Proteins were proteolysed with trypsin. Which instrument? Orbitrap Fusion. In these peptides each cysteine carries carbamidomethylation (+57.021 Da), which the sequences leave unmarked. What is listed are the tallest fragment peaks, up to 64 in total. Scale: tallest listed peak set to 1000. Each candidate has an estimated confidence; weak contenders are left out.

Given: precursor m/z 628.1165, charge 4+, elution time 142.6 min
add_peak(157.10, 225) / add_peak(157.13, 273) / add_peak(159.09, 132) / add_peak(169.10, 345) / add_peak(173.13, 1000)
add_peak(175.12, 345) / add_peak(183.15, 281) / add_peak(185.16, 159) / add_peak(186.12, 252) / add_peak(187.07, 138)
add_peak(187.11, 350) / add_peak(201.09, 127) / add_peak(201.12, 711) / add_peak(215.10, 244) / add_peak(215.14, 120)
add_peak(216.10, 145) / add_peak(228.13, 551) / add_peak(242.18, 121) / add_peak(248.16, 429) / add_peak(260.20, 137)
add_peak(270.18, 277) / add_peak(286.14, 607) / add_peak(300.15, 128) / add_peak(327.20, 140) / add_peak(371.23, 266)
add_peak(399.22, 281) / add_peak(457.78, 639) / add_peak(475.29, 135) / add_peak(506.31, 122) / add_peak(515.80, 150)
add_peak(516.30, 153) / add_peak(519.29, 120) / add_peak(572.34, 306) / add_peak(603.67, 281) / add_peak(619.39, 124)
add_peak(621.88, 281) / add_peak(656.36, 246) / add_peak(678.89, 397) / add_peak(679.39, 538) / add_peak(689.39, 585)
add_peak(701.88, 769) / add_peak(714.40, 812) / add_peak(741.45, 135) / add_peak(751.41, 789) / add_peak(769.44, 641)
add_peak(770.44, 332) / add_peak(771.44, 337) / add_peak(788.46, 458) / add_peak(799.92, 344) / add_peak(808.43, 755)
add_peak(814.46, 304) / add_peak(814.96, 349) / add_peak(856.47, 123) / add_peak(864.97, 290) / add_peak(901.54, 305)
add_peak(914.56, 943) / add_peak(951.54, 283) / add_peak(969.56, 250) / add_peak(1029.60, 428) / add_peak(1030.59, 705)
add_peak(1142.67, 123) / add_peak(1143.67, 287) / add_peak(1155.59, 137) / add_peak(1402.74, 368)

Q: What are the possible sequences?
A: IKELEGVLSLADVIDPTKLSGAIK (confident)

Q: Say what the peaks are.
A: 216.10 [int SGA]; 242.18 [b2]; 260.20 [y2]; 286.14 [int EGV]; 300.15 [int LEG]; 327.20 [int PTK]; 371.23 [b3]; 399.22 [int LEGV]; 457.78 [y9 2+]; 475.29 [y5]; 678.89 [y13 2+]; 679.39 [y13 2+ isotope]; 714.40 [y14 2+]; 741.45 [a7]; 769.44 [b7]; 788.46 [b23 3+]; 814.46 [y16 2+]; 814.96 [y16 2+ isotope]; 914.56 [y9]; 951.54 [b9-H2O]; 969.56 [b9]; 1029.60 [y10]; 1142.67 [y11]
Probable co-eluting peptide: GVINVGDSIEIVGIRDTK [z=3] - 157.10 [b2]; 248.16 [y2]; 270.18 [b3]; 519.29 [y4]; 689.39 [y6]; 901.54 [y8]; 1030.59 [y9]; 1143.67 [y10]; 1402.74 [y13]